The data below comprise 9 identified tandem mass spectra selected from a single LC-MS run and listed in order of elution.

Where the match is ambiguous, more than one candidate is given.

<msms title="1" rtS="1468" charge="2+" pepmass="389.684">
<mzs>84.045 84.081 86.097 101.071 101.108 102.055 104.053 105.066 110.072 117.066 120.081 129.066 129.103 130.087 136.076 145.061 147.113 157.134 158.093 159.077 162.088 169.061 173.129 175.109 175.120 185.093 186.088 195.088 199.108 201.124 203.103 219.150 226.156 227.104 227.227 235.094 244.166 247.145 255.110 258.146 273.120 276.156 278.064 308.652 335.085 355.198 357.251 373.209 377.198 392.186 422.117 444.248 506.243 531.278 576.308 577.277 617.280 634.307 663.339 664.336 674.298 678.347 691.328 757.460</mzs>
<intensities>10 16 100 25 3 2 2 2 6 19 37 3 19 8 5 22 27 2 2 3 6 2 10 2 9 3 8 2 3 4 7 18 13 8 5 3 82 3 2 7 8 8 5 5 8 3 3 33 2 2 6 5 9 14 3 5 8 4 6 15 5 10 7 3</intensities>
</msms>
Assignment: SGQC[+45.9877]IPK [90%]
Fragment matches: y1+ (147.113), y2+ (244.166), y3+ (357.251), y4+ (506.243), y5+ (634.307), y6+ (691.328), b2+ (145.061), b3+ (273.120), b4+ (422.117), y1-H2O+ (129.103), y1-NH3+ (130.087), y2-H2O+ (226.156), y5-NH3+ (617.280), y6-NH3+ (674.298), b3-H2O+ (255.110), a2+ (117.066), internal GQ-CO (158.093), internal GQ (186.088), internal QC[+45.9877] (278.064), internal GQC[+45.9877] (335.085), imm. Q-NH3 (84.045), imm. K-NH3 (84.081), imm. L/I (86.097), imm. Q (101.071), imm. K (101.108)

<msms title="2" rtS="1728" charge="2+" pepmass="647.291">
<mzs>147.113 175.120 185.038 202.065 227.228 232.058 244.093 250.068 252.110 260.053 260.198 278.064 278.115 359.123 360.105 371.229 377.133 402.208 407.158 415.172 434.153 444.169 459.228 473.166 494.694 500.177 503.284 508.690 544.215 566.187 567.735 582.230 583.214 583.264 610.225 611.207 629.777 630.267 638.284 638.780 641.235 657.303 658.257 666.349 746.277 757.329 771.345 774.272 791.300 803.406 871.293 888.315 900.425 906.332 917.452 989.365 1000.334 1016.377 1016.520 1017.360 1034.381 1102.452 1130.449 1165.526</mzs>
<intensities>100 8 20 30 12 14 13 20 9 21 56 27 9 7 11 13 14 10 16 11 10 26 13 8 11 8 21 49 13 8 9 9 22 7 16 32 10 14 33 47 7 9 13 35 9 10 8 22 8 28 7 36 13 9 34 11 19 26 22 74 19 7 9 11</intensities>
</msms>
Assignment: QC[+45.9877]VNHYNEIK [90%]
Fragment matches: y1+ (147.113), y2+ (260.198), y4+ (503.284), y5+ (666.349), y6+ (803.406), y6++ (402.208), y7+ (917.452), y7++ (459.228), y8+ (1016.520), y9+ (1165.526), y9++ (583.264), b2+ (278.064), b3+ (377.133), b6+ (791.300), b8+ (1034.381), y3-H2O+ (371.229), y7-NH3+ (900.425), b2-H2O+ (260.053), b3-H2O+ (359.123), b3-NH3+ (360.105), b4-H2O+ (473.166), b5-H2O+ (610.225), b5-NH3+ (611.207), b6-NH3+ (774.272), b7-NH3+ (888.315), b7-H2O++ (444.169), b8-H2O+ (1016.377), b8-NH3+ (1017.360), b8-H2O++ (508.690), b9-NH3+ (1130.449), a2+ (250.068), precursor-H2O++ (638.284), precursor-NH3++ (638.780), internal NE (244.093), internal NH (252.110), internal YN (278.115), internal YNE (407.158), internal NHY (415.172), internal C[+45.9877]VNH (500.177), internal HYNE (544.215)

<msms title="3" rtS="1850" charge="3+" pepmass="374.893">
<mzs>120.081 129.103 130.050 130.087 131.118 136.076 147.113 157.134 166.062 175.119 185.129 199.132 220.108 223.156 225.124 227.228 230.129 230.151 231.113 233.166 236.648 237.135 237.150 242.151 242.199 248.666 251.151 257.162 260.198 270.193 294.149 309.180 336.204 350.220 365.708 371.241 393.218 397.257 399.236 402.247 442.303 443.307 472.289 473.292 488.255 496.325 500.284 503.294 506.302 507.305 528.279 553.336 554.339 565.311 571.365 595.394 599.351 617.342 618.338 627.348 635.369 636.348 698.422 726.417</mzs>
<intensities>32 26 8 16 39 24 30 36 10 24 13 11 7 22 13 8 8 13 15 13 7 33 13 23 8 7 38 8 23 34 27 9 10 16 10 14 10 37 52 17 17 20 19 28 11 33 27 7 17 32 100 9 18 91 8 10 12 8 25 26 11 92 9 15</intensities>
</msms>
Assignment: RLEEVVHLK [99%]
Elemental formula: C50H87N15O14; Explained intensity: 38%; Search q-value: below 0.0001; Order taken from the database: R1-L2
Fragment matches: y1+ (147.113), y2+ (260.198), y3+ (397.257), y3++ (199.132), y4+ (496.325), y4++ (248.666), y5+ (595.394), y6+++ (242.151), b2+ (270.193), b3+ (399.236), b4+ (528.279), b5+ (627.348), b6+ (726.417), y1-H2O+ (129.103), y1-NH3+ (130.087), a2+ (242.199), a3+ (371.241), a4+ (500.284), a5+ (599.351), a6+ (698.422), internal VVH (336.204), internal VHL (350.220)

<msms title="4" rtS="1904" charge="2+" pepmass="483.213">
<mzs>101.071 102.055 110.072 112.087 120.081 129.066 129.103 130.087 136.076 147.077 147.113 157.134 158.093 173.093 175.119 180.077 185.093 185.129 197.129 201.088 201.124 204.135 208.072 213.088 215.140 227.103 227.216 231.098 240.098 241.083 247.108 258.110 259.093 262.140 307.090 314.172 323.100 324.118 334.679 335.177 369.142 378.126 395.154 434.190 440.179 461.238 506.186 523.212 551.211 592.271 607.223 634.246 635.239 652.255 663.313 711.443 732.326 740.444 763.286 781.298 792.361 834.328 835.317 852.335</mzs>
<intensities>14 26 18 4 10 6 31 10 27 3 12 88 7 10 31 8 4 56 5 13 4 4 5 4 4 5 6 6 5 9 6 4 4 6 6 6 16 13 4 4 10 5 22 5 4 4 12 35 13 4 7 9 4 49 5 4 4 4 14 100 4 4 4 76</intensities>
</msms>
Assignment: LAEEQAC[+45.9877]R [90%]
Fragment matches: y1+ (175.119), y2+ (324.118), y3+ (395.154), y4+ (523.212), y5+ (652.255), y6+ (781.298), y7+ (852.335), b2+ (185.129), b3+ (314.172), y1-NH3+ (158.093), y2-NH3+ (307.090), y3-NH3+ (378.126), y4-NH3+ (506.186), y5-H2O+ (634.246), y6-H2O+ (763.286), y7-H2O+ (834.328), y7-NH3+ (835.317), a2+ (157.134), internal AE-CO (173.093), internal AE (201.088), internal EE-CO (231.098), internal EQ-H2O (240.098), internal EE-H2O (241.083), internal EQ (258.110), internal EE (259.093), imm. Q (101.071), imm. E (102.055), imm. R-NH3 (112.087)

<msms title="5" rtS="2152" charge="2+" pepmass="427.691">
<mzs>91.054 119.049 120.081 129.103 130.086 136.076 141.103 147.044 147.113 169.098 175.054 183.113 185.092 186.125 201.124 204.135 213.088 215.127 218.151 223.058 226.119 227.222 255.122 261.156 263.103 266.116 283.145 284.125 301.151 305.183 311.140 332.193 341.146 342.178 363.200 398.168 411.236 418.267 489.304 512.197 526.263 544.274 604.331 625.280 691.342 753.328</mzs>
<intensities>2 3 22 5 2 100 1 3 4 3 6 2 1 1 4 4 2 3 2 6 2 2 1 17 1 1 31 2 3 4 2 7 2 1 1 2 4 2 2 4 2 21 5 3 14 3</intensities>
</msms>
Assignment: TC[+45.9877]DALSAK [90%]
Fragment matches: y1+ (147.113), y2+ (218.151), y3+ (305.183), y4+ (418.267), y5+ (489.304), y6+ (604.331), y7+ (753.328), y1-H2O+ (129.103), y1-NH3+ (130.086), y2-NH3+ (201.124), a2+ (223.058)

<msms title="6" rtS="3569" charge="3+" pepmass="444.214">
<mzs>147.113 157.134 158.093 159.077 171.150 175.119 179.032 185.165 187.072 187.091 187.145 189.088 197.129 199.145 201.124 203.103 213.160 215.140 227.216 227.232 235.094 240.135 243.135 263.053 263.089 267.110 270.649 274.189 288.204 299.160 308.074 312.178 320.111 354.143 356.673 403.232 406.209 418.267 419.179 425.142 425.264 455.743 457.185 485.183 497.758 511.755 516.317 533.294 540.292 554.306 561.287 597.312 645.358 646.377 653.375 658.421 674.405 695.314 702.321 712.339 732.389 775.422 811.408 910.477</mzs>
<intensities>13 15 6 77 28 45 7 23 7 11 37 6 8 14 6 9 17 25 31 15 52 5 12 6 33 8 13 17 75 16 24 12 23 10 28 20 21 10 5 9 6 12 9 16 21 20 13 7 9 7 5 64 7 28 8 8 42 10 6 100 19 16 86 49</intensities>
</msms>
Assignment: TGC[+45.9877]IVVDGHDLR [90%]
Fragment matches: y1+ (175.119), y2+ (288.204), y3+ (403.232), y4+ (540.292), y4++ (270.649), y5+ (597.312), y5++ (299.160), y6+ (712.339), y6++ (356.673), y7+ (811.408), y7++ (406.209), y8+ (910.477), y8++ (455.743), b2+ (159.077), b3+ (308.074), y1-NH3+ (158.093), y6-NH3+ (695.314), internal VV-CO (171.150), internal IV-CO (185.165), internal VV (199.145), internal IV (213.160), internal C[+45.9877]I-CO (235.094), internal C[+45.9877]I (263.089), internal GC[+45.9877]I (320.111), internal GC[+45.9877]IV (419.179), internal DGHD (425.142)

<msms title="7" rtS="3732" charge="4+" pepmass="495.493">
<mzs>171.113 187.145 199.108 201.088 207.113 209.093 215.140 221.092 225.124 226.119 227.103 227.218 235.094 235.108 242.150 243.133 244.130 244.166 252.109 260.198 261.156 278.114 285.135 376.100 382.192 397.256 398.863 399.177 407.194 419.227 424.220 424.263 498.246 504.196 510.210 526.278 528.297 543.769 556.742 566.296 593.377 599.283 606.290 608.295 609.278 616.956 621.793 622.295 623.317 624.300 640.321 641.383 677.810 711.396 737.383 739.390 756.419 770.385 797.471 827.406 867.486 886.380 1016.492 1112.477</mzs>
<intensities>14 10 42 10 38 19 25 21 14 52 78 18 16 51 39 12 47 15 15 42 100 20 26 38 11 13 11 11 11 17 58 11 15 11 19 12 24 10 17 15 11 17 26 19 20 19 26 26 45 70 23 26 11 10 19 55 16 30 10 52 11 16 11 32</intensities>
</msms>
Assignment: IQFHNVKPEC[+45.9877]LEAYNK [90%]
Fragment matches: y2+ (261.156), y3+ (424.220), y5+ (624.300), y6+ (737.383), y7+ (886.380), y9+ (1112.477), y9++ (556.742), b2+ (242.150), b4+ (526.278), b5+ (640.321), b6+ (739.390), b7+ (867.486), b10++ (621.793), y2-NH3+ (244.130), y3-NH3+ (407.194), y5-H2O+ (606.290), b2-NH3+ (225.124), a6+ (711.396), internal PEC[+45.9877] (376.100), internal FHN (399.177), internal FHNV (498.246), internal KPEC[+45.9877] (504.196), b10++ 13C (622.295)
Looks chimeric with: YGFGFGGTGK [z=2] - b2+ (221.092), y5+ (419.227), y6+ (566.296), y7+ (623.317), y8+ (770.385), y9+ (827.406)

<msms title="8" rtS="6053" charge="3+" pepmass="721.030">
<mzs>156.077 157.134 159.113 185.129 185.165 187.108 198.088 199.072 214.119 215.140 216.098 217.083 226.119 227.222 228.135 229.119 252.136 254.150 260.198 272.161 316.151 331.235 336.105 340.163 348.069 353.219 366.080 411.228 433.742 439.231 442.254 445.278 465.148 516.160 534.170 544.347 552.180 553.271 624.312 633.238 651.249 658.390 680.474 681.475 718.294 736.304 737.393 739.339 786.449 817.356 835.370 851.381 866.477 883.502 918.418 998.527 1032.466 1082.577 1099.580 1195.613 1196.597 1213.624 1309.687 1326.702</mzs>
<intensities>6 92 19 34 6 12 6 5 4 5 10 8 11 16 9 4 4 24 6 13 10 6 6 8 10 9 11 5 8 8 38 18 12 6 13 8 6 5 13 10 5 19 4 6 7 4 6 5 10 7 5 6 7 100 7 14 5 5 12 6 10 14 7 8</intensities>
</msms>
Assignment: AISVC[+45.9877]SEVLNTDPQNVNALK [90%]
Fragment matches: y2+ (260.198), y3+ (331.235), y4+ (445.278), y5+ (544.347), y6+ (658.390), y7+ (786.449), y8+ (883.502), y8++ (442.254), y9+ (998.527), y10+ (1099.580), y11+ (1213.624), y12+ (1326.702), b2+ (185.129), b3+ (272.161), b7+ (736.304), b8+ (835.370), y8-NH3+ (866.477), y8-NH3++ (433.742), y11-H2O+ (1195.613), y11-NH3+ (1196.597), y12-NH3+ (1309.687), b3-H2O+ (254.150), b4-H2O+ (353.219), b7-H2O+ (718.294), b8-H2O+ (817.356), a2+ (157.134), internal SV-CO (159.113), internal SV (187.108), internal NT-H2O (198.088), internal SE-H2O (199.072), internal NV (214.119), internal NT (216.098), internal SE (217.083), internal PQ (226.119), internal LN (228.135), internal EV (229.119), internal SEV (316.151), internal SVC[+45.9877] (336.105), internal PQN (340.163), internal C[+45.9877]SE-H2O (348.069), internal C[+45.9877]SE (366.080), internal PQNV (439.231), internal VC[+45.9877]SE (465.148), internal PQNVN (553.271), internal PQNVNA (624.312)

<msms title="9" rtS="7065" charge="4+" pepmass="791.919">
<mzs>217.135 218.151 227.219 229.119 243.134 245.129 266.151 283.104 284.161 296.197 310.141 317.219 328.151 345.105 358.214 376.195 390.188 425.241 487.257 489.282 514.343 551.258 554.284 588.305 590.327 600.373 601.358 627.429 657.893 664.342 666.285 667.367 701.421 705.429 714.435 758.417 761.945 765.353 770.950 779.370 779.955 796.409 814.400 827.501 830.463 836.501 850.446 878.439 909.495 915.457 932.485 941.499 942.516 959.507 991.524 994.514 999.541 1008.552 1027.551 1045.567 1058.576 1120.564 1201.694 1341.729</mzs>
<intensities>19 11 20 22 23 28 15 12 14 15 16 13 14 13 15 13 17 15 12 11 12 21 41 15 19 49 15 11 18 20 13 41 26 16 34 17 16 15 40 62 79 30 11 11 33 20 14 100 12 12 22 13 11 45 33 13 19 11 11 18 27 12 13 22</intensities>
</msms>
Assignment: EIPVVEEIPTEPFIETPSVVEETPSVVAK [90%]
Elemental formula: C144H230N30O49; Explained intensity: 37%; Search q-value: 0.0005; Order taken from the database: E1-I2, P3-E6, P9-T16, P17-V19, P24-V26, A28-K29
Fragment matches: y2+ (218.151), y3+ (317.219), y6+ (600.373), y7+ (701.421), y8+ (830.463), y9+ (959.507), y10+ (1058.576), y13+ (1341.729), b2+ (243.134), b6+ (667.367), b7+ (796.409), b8+ (909.495), y9-H2O+ (941.499), internal PSV-H2O (266.151), internal PSV (284.161), internal PVV (296.197), internal PTE-H2O (310.141), internal PTE (328.151), internal PFI (358.214), internal PVVE (425.241), internal EPFI (487.257), internal PVVEE (554.284), internal PFIET (588.305)

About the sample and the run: The sample originates from Danio rerio. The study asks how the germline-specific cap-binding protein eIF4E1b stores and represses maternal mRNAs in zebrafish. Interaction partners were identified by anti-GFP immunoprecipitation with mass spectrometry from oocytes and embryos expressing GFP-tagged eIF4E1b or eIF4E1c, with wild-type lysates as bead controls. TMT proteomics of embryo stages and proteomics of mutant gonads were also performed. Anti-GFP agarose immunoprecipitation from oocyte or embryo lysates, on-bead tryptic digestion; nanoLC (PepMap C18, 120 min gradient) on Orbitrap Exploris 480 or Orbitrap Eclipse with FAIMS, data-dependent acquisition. Cleavage enzyme: trypsin. Fragmentation | HCD.